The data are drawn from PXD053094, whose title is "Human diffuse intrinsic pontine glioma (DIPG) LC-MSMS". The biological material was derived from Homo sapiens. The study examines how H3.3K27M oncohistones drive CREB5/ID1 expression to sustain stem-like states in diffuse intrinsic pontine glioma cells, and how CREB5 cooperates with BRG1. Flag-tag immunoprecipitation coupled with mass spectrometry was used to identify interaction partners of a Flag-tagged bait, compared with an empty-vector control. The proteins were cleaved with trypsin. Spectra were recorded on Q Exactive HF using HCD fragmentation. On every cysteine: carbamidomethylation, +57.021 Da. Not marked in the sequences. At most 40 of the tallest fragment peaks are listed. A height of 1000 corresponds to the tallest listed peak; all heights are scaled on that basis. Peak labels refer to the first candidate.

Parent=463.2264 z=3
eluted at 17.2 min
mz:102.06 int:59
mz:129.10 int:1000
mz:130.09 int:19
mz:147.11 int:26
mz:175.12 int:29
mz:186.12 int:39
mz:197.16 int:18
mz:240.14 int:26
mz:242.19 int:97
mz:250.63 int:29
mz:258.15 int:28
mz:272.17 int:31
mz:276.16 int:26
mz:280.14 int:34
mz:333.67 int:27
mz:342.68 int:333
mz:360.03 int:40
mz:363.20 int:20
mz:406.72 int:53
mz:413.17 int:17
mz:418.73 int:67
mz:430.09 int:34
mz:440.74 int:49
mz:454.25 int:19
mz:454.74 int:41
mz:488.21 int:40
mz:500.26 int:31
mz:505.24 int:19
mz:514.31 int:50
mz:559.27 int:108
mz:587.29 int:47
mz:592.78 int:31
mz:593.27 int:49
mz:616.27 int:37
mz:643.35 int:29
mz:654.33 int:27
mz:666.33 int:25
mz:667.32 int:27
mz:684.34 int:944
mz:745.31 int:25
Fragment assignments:
* 102.06 = immonium E
* 129.10 = y1-H2O
* 130.09 = y1-NH3
* 147.11 = y1
* 186.12 = b2
* 258.15 = y2-H2O
* 276.16 = y2
* 280.14 = y5++
* 559.27 = y5
* 592.78 = y10-H2O++
* 593.27 = y10-NH3++
Putative peptide: GKQEEEKPGEEK
Probability correct: 0.85
Other possibilities: none close
Modified residues: none
Monoisotopic mass: 1386.6627 Da
Cleavages seen: 4 of 11
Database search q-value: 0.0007
Protein: Pre-mRNA-processing factor 17 (CDC40, O60508)
Observed mass: 1386.657 Da
Probable second peptide in the scan: RSEDQEEGGRPK, charge 3, m/z 463.22; its peaks: b4 488.21, y5 514.31, b5 616.27, y6 643.35, b6 745.31